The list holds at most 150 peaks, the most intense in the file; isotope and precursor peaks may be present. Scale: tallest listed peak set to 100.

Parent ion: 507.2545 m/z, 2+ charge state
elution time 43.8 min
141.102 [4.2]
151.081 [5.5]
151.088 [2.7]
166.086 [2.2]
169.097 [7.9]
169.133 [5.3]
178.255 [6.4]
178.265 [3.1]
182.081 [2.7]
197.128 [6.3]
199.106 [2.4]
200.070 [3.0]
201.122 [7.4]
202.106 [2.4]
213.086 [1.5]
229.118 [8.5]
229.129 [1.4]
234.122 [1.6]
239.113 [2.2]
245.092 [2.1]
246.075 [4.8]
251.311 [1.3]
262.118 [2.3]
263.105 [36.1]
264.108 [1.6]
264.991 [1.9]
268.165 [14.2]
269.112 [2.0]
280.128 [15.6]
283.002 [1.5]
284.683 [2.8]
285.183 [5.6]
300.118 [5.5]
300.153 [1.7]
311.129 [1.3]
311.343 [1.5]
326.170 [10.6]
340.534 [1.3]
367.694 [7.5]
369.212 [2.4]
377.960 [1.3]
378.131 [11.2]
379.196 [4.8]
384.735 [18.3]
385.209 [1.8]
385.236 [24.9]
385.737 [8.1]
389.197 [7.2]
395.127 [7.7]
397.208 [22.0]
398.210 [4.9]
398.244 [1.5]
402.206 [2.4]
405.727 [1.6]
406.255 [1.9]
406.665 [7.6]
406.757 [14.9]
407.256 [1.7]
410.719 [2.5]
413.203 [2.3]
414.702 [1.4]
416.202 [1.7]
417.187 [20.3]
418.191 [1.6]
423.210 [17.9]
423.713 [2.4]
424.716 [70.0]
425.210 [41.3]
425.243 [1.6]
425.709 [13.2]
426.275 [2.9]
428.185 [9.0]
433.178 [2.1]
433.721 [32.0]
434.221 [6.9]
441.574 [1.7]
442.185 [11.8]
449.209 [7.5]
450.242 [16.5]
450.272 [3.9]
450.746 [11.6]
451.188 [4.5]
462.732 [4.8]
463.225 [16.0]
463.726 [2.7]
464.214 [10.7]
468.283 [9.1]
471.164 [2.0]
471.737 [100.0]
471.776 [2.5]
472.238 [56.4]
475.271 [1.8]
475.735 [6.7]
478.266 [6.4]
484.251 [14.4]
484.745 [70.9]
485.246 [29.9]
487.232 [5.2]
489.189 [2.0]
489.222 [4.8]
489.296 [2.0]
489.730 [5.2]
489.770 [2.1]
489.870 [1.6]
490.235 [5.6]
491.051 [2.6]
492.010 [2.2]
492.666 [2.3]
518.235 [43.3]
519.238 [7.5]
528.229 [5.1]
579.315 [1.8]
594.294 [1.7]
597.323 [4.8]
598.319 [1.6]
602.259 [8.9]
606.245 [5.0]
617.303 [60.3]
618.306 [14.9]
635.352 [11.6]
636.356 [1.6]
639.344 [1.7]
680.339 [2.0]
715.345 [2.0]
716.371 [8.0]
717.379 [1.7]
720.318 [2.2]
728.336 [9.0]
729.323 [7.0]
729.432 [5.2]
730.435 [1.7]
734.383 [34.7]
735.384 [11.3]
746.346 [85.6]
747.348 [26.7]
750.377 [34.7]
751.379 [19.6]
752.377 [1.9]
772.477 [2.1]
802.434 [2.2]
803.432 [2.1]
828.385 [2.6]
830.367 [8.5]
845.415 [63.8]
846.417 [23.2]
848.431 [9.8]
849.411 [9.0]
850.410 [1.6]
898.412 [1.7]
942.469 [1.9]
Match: APVEVTHNF - high, 99%
Modifications: none; Monoisotopic mass: 1012.4978 Da; Share of listed intensity explained: 57%; Species: Homo sapiens; Precursor neutral mass: 1012.494 Da
Annotated peaks:
471.74 → y(8)++
746.35 → y(6)+
424.72 → b(8)++
845.42 → y(7)+
617.30 → y(5)+
472.24 → y(8)++ iso1
518.24 → y(4)+
263.11 → y(2)-NH3+
734.38 → b(7)+
747.35 → y(6)+ iso1
846.42 → y(7)+ iso1
397.21 → b(4)+
417.19 → y(3)+
423.21 → y(7)++
463.23 → y(8)-NH3++
280.13 → y(2)+
618.31 → y(5)+ iso1
268.17 → b(3)+
735.38 → b(7)+ iso1
326.17 → internal PVE
848.43 → b(8)+
728.34 → y(6)-H2O+
229.12 → internal VE
716.37 → b(7)-H2O+
169.10 → b(2)+
367.69 → b(7)++
519.24 → y(4)+ iso1
201.12 → internal VT
729.32 → y(6)-NH3+
478.27 → b(5)-H2O+
197.13 → internal PV
169.13 → internal PV-CO
398.21 → b(4)+ iso1
597.32 → b(6)+
462.73 → y(8)-H2O++
379.20 → b(4)-H2O+
141.10 → a(2)+
463.73 → y(8)-NH3++ iso1
151.09 → b(2)-H2O+
828.39 → y(7)-NH3+
369.21 → a(4)+
423.71 → y(7)++ iso1
262.12 → y(2)-H2O+
166.09 → y(1)+
239.11 → internal TH
942.47 → y(8)+
579.32 → b(6)-H2O+
300.15 → y(5)-H2O++
717.38 → b(7)-H2O+ iso1
416.20 → b(8)-NH3++
264.11 → y(2)-NH3+ iso1
418.19 → y(3)+ iso1
414.70 → y(7)-NH3++
Probable co-eluting peptide: SPDLDM(+15.99)HAL/2 at m/z 507.73, with b(3)+ 300.12, b(4)+ 413.20, y(4)+ 487.23, b(5)+ 528.23, y(5)+ 602.26, y(6)+ 715.35, y(7)+ 830.37

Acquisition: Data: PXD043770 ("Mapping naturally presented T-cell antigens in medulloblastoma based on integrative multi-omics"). Origin (species): Homo sapiens. Sample details: material: brain tumor tissue; clinical group: medulloblastoma; extract: HLA class I immunoprecipitation (W6/32). Which protease was used? None; the peptides were measured undigested. For these measurements the instrument was Orbitrap Fusion Lumos and fragmentation was done by CID.